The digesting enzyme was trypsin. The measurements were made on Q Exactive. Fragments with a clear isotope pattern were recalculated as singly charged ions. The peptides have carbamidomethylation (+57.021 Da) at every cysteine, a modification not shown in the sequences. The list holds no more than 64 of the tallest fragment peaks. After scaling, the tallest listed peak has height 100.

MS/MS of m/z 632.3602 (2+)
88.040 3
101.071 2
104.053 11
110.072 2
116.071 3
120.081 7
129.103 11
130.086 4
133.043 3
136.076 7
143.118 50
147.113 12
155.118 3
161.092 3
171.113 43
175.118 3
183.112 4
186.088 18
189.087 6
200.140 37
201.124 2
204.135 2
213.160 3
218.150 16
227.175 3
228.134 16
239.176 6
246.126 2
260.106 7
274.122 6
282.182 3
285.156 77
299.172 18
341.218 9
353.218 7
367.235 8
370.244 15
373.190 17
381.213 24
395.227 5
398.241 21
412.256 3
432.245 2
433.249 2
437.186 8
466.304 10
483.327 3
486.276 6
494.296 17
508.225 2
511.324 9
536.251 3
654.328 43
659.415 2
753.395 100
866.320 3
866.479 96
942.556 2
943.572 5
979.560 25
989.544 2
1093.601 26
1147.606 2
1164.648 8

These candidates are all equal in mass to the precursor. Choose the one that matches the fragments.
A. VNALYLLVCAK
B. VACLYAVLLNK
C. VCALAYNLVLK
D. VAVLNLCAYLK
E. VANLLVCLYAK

E - VANLLVCLYAK. b and y ions that find a matching peak: 7 for A, 4 for B, 3 for C, 6 for D and 14 for E.

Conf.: 99%
Marked peaks:
- y1-H2O, 129.10
- y1-NH3, 130.09
- C(cam) immonium, 133.04
- Y immonium, 136.08
- a2, 143.12
- y1, 147.11
- b2, 171.11
- AN internal, 186.09
- y2-H2O, 200.14
- y2-NH3, 201.12
- LV internal, 213.16
- y2, 218.15
- LL internal, 227.18
- NL internal, 228.13
- CL-CO internal, 246.13
- VC internal, 260.11
- CL internal, 274.12
- b3, 285.16
- ANL internal, 299.17
- NLL internal, 341.22
- a4, 370.24
- LVC internal, 373.19
- y3, 381.21
- b4, 398.24
- ANLL internal, 412.26
- CLY internal, 437.19
- a5, 483.33
- LLVC internal, 486.28
- y4, 494.30
- CLYA internal, 508.23
- b5, 511.32
- VCLY internal, 536.25
- y5, 654.33
- y6, 753.40
- y7, 866.48
- y8, 979.56
- y9, 1093.60
- y10, 1164.65